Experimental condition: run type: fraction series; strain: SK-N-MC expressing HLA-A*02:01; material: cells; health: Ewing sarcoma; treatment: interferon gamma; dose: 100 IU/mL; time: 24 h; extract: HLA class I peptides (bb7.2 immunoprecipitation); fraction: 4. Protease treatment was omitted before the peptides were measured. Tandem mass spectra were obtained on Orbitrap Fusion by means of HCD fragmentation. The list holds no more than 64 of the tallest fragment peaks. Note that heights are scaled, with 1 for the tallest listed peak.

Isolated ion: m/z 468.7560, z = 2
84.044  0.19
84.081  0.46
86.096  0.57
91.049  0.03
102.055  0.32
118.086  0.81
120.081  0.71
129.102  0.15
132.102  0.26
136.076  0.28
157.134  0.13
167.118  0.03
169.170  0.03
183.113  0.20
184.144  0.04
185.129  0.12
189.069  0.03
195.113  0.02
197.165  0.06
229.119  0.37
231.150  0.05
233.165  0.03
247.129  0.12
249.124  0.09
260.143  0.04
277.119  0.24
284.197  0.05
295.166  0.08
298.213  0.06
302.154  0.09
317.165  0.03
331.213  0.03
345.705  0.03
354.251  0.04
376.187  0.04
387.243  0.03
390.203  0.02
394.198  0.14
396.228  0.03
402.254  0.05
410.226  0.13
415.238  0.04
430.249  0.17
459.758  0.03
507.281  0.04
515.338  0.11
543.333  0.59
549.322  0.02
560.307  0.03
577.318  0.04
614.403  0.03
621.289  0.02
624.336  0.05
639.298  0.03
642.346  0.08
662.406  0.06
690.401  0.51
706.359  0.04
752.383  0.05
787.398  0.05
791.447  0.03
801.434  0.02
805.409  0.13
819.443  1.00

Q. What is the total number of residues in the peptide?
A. 9 residues in total.

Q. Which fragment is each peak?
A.
- 132.10: y1
- 295.17: y2
- 639.30: y6
- 752.38: y7
- 185.13: b2
- 298.21: b3
- 642.35: b7
- 805.41: b8
- 621.29: y6-H2O
- 167.12: b2-H2O
- 624.34: b7-H2O
- 787.40: b8-H2O
- 157.13: a2
- 84.04: imm. E-H2O
- 86.10: imm. L/I
- 102.06: imm. E
- 136.08: imm. Y

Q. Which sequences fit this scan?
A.
#1 ALLAGSEYL 99%